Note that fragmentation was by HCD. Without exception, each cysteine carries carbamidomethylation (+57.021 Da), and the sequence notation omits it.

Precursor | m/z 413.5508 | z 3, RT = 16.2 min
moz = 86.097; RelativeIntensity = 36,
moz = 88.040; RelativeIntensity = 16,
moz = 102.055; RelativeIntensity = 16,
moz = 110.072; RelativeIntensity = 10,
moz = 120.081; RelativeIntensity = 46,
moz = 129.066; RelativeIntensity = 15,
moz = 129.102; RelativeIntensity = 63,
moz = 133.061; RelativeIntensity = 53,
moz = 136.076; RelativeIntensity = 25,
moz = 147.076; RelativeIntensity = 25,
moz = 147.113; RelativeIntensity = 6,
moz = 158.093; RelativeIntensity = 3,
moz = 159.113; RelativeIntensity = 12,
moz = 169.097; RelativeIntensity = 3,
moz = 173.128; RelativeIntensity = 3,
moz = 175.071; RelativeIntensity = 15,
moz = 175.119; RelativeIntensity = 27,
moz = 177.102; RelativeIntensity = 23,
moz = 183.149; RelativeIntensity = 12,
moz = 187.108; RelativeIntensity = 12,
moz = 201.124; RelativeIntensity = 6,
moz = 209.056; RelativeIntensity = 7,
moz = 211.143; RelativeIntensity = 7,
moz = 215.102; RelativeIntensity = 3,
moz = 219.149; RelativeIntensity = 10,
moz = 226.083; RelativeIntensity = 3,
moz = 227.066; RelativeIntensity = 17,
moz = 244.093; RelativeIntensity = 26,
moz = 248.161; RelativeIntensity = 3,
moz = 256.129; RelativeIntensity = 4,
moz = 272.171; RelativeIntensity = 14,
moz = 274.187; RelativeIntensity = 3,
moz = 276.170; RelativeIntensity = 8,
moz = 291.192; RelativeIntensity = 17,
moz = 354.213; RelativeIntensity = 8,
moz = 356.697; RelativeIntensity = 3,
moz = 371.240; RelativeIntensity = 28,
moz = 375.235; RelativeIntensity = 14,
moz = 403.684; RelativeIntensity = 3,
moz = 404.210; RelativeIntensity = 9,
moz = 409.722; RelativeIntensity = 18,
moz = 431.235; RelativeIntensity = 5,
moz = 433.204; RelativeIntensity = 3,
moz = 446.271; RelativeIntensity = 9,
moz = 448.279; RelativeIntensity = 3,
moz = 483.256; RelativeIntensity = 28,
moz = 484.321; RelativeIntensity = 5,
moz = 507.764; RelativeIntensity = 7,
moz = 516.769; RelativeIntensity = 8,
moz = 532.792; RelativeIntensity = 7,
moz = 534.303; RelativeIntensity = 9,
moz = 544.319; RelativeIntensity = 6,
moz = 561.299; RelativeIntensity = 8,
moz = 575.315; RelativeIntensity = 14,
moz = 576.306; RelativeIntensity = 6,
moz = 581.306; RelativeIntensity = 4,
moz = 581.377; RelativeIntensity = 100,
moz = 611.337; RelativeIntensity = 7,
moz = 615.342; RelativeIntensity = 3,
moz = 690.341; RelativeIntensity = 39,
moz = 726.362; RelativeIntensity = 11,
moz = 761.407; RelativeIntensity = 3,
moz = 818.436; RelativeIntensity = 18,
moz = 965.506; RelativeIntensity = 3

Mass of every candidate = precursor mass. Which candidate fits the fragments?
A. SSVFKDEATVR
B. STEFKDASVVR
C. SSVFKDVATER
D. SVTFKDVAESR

Final answer: A, SSVFKDEATVR.

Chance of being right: 99%
Marked peaks: 175.119: y1, 274.187: y2, 375.235: y3, 446.271: y4, 575.315: y5, 690.341: y6, 818.436: y7, 409.722: y7++, 965.506: y8, 483.256: y8++, 532.792: y9++, 576.306: y10++, 175.071: b2, 158.093: y1-NH3, 256.129: b3-H2O, 147.076: a2, 88.040: imm D, 102.055: imm E, 120.081: imm F